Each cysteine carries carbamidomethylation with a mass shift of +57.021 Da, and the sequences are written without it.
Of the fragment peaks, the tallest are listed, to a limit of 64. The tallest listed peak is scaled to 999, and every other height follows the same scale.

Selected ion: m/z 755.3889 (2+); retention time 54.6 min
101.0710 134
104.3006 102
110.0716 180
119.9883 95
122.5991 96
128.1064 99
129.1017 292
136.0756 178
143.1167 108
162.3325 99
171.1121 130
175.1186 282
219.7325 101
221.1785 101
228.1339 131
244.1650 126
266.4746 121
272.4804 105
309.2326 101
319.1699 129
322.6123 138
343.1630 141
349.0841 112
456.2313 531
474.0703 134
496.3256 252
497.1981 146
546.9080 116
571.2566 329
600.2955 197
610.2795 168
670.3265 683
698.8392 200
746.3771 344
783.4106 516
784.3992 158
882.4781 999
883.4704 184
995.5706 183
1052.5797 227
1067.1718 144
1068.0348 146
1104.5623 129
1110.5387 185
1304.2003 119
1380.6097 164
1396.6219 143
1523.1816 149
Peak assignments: y1 at 175.12; y3 at 319.17; y4 at 456.23; y5 at 571.26; y6 at 670.33; y7 at 783.41; y8 at 882.48; y9 at 995.57; y10 at 1052.58; y14++ at 698.84; b2 at 171.11; b4 at 343.16; b6-H2O at 497.20; b7-H2O at 610.28; a2 at 143.12; parent-H2O++ at 746.38; imm(H) at 110.07
Top candidate: LGDGDGIVIVDHGSR (prob. 99%)
Formula: C63H104N20O23; Precursor mass error: +3.3 ppm; Share of listed intensity explained: 55%; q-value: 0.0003; Order not shown by the fragments: D3-G4, G13-S14

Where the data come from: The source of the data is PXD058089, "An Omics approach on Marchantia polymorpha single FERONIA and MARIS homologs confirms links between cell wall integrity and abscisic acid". The sample derives from Marchantia polymorpha. Experimental condition: run type: fraction series; material: thallus with rhizoids; pooled conditions: Tak-1, Tak-2, Mpfer-1, Mpmri-1; extract: strong cation exchange fractionation; fraction: SCX fraction 7. The digesting enzyme was trypsin. Tandem mass spectra were obtained on Q Exactive Plus by means of HCD fragmentation.